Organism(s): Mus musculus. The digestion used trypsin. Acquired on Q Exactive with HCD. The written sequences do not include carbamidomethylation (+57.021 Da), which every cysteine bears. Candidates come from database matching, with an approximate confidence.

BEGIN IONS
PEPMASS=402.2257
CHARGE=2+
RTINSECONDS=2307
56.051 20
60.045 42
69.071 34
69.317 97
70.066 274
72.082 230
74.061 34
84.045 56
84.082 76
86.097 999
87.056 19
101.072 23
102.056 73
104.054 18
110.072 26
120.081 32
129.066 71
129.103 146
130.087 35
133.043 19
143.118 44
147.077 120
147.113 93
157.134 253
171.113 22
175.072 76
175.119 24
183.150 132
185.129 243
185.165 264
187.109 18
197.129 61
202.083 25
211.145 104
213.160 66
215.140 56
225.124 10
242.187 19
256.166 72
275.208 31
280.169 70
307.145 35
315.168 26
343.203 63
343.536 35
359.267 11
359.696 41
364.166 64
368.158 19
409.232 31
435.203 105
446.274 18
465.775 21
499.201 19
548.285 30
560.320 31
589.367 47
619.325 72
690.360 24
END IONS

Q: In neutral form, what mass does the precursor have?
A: Evaluating 2 × (m/z − 1.00728) gives 802.437 Da.

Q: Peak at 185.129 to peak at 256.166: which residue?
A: For a gap of 71.037, the match is alanine (A), with residue mass 71.037.

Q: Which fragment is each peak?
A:
mz,ion
147.113,y1+ +K
307.145,y2+ +C
364.166,y3+ +G
435.203,y4+ +A
548.285,y5+ +L
619.325,y6+ +A
690.360,y7+ +A
185.129,b2+ +IA
256.166,b3+ +A
129.103,y1-H2O+
130.087,y1-NH3+
157.134,a2+
101.072,internal AG-CO
129.066,internal AG
84.082,immonium K-NH3
86.097,immonium L/I
133.043,immonium C(cam)

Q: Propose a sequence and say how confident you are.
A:
1. IAALAGCK | 0.99

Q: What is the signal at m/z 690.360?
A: For m/z 690.360, the assignment is y7+: the last 7 residues (AALAGCK), charge 1+.

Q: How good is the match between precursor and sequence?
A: m/z calculated: 402.2258. Resulting error: -0.3 ppm.

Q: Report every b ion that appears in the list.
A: b2 and b3.

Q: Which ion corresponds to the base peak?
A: Peak m/z 86.097 -> immonium L/I: the immonium ion of leucine or isoleucine.